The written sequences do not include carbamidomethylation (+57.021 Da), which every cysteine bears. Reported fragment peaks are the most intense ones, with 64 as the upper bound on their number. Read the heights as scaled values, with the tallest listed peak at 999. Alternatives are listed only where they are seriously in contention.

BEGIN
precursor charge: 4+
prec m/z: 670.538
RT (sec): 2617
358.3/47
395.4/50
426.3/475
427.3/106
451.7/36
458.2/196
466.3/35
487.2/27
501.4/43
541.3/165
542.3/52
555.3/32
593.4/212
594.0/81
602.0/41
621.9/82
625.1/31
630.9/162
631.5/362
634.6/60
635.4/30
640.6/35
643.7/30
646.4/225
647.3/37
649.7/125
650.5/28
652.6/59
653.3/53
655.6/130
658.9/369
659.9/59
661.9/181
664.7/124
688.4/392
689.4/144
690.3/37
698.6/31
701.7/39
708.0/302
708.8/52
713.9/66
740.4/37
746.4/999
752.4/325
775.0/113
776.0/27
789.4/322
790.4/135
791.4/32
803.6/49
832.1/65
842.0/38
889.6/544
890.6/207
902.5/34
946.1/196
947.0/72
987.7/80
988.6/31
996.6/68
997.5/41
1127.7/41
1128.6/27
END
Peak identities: y4 at 426.3, y5 at 541.3, y6 at 688.4, y7 at 789.4, y8 at 902.5, b13^2+ at 775.0, b15^2+ at 832.1, b16^2+ at 889.6, b16^3+ at 593.4, b17^2+ at 946.1, b18^2+ at 996.6, b18^3+ at 664.7, b20^3+ at 752.4, b18-H2O^2+ at 987.7, y12^2+ or b11^2+ at 646.4, y4 M+1 at 427.3, y5 M+1 at 542.3, y6 M+1 at 689.4, y7 M+1 at 790.4
ID: CRECRPGGSCAPCGGDLTFDPGPR, probability 90%
Chemical formula: C106H167N37O37S4
Share of listed intensity explained: 45%
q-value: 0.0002
Protein: Ephrin type-B receptor 4 (EPHB4, P54760)
Observed mass: 2678.123 Da
Order not fixed by the main ion series: C1-C13, P21-R24

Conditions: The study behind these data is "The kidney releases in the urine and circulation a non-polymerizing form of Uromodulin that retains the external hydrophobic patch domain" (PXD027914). The sample originates from Homo sapiens. Sample conditions: method: Orbitrap Fusion Lumos, trypsin digest, CID. The enzyme used for digestion was trypsin. Fragmentation = CID. Low-resolution MS/MS; allow 0.5 m/z on fragment masses.